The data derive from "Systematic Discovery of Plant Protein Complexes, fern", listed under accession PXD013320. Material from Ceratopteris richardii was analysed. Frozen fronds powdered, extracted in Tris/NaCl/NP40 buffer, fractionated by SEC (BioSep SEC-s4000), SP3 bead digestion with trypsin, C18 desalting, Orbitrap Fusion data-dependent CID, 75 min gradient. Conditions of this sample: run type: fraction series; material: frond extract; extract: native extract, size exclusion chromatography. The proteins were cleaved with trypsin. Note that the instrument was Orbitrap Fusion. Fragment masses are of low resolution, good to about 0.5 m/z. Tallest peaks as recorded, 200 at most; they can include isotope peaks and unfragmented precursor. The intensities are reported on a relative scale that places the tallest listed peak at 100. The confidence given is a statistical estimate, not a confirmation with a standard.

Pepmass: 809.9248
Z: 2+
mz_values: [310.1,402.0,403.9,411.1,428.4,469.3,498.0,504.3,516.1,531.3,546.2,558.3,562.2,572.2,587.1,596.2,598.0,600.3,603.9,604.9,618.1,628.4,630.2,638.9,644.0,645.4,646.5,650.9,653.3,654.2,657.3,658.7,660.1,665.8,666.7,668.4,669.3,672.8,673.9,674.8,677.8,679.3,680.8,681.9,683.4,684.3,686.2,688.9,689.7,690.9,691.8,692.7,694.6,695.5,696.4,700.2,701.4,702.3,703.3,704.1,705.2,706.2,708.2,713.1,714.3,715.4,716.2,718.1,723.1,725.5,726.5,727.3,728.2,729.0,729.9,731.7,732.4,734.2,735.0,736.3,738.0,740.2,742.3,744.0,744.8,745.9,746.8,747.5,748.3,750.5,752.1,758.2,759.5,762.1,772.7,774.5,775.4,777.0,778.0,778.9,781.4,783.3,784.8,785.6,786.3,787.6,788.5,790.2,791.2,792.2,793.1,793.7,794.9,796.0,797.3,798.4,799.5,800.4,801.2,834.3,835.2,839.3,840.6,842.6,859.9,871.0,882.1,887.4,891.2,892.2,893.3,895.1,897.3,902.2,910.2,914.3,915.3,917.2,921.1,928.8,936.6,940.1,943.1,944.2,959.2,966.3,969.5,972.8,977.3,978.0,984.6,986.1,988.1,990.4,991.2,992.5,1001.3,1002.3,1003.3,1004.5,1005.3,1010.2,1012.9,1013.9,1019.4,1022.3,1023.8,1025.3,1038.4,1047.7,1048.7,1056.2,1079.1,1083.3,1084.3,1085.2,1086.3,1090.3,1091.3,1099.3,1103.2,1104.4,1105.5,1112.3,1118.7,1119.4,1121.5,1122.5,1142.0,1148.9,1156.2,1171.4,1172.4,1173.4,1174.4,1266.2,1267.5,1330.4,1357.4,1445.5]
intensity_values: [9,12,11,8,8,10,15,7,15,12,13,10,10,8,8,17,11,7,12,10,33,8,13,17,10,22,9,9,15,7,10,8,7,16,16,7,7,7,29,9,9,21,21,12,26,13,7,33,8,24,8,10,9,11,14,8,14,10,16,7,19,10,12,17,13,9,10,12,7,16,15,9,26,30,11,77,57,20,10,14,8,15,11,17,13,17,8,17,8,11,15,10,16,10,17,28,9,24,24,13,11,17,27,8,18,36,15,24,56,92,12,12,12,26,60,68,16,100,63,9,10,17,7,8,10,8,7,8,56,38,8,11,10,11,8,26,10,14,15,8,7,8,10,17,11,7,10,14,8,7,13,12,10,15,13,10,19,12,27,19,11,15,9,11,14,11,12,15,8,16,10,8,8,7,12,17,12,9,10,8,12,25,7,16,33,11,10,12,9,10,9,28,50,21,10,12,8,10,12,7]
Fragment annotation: 402.0 y3+, 531.3 y4+, 618.1 y5+, 705.2 y6+, 834.3 y7+, 891.2 y8+, 990.4 y9+, 731.7 y13++, 516.1 b5+, 728.2 b7+, 914.3 b9+, 1001.3 b10+, 1330.4 b13+, 1445.5 y13-NH3+, 706.2 y6+ iso1, 892.2 y8+ iso1, 915.3 b9+ iso1, 1002.3 b10+ iso1
Best candidate: GVPVYLVGESSEINR
ID confidence: 99%
Molecular formula: C71H115N19O24
Calculated mass: 1617.8362 Da
Explained intensity: 13%
Protein match: CS domain-containing protein (KP509_04G066700, A0A8T2V1A8)
Protein positions: 174-188
Observed mass: 1617.835 Da